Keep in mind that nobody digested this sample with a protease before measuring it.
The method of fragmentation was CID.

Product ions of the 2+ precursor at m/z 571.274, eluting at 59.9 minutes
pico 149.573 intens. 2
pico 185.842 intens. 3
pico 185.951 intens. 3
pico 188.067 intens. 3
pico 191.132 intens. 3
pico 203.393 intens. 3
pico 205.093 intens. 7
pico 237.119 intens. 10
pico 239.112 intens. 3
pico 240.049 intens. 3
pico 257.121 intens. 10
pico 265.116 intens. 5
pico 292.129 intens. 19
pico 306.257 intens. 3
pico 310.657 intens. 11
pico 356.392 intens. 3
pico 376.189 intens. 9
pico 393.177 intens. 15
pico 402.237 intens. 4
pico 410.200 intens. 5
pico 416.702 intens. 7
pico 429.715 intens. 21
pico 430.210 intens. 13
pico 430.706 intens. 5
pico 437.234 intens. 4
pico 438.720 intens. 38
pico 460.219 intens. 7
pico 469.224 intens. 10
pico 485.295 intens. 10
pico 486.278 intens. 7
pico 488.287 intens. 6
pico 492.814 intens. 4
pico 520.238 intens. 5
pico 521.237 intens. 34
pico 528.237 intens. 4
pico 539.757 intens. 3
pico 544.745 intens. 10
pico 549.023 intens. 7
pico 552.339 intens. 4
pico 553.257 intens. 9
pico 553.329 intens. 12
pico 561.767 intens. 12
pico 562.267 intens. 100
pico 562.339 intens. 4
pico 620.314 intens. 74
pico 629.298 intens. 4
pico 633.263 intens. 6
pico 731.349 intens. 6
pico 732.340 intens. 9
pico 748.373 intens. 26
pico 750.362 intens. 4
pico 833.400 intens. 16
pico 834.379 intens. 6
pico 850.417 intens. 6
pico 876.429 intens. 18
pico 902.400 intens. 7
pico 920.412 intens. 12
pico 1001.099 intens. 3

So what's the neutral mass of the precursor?
1140.533 Da. Working: subtract the proton mass 1.00728 from the m/z, then multiply by 2.

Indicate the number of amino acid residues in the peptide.
9 residues in total.

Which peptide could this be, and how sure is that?
QQQQHVTSW
Assignment confidence: very high, 98%
Other candidates: none

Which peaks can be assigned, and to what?
205.093 y(1) | 239.112 b(2)-H2O | 257.121 b(2) | 292.129 y(2) | 393.177 y(3) | 416.702 b(7)-H2O++ | 460.219 b(8)-H2O++ | 469.224 b(8)++ | 562.267 prec-H2O++ | 629.298 y(5) | 633.263 b(5)-NH3 | 731.349 b(6)-H2O | 732.340 b(6)-NH3 | 833.400 b(7)-NH3 | 850.417 b(7) | 920.412 b(8)-NH3